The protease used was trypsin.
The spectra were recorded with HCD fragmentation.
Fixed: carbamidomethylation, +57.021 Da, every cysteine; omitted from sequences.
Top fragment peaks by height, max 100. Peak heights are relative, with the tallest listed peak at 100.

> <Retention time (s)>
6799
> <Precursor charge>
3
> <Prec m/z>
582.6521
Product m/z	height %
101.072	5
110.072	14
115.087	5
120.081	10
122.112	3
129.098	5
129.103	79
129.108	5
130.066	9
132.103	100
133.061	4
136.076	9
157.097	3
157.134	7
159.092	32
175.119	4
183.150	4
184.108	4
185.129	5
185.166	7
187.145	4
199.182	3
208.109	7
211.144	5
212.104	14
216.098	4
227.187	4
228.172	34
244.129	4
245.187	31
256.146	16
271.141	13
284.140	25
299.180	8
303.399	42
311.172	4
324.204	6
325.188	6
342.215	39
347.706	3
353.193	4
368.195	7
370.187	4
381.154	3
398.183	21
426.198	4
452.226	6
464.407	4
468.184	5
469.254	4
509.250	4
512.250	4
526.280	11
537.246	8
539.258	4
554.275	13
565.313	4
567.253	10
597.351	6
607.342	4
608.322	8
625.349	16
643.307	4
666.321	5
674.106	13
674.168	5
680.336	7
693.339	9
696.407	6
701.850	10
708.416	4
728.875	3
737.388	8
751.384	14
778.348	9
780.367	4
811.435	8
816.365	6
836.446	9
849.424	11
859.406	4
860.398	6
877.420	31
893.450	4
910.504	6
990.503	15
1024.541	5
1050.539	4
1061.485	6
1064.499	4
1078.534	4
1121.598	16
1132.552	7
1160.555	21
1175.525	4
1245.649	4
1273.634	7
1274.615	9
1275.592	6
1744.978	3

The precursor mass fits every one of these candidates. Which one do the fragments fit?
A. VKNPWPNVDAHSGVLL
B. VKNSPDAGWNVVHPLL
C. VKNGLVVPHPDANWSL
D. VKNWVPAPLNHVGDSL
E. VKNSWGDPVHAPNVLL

Candidate A: VKNPWPNVDAHSGVLL. Matches (b and y ions) = 14 for A, 5 for B, 3 for C, 3 for D and 6 for E.

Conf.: confident, 99%
Identified fragments: Imm-H (110.072) | y1 (132.103) | Imm-W (159.092) | b2-NH3 (211.144) | b2 (228.172) | int(SGV) (244.129) | y2 (245.187) | int(PNV) (311.172) | b3-H2O (324.204) | b3-NH3 (325.188) | b3 (342.215) | b6-NH3²⁺ (353.193) | int(NPW) (398.183) | int(PNVD) (426.198) | int(KNPW) (526.280) | a5 (597.351) | b5-H2O (607.342) | b5-NH3 (608.322) | b5 (625.349) | b13-NH3²⁺ (693.339) | y7 (696.407) | b13²⁺ (701.850) | b14²⁺ (751.384) | y8 (811.435) | b7 (836.446) | y9 (910.504) | y10 (1024.541) | b9 (1050.539) | y11 (1121.598)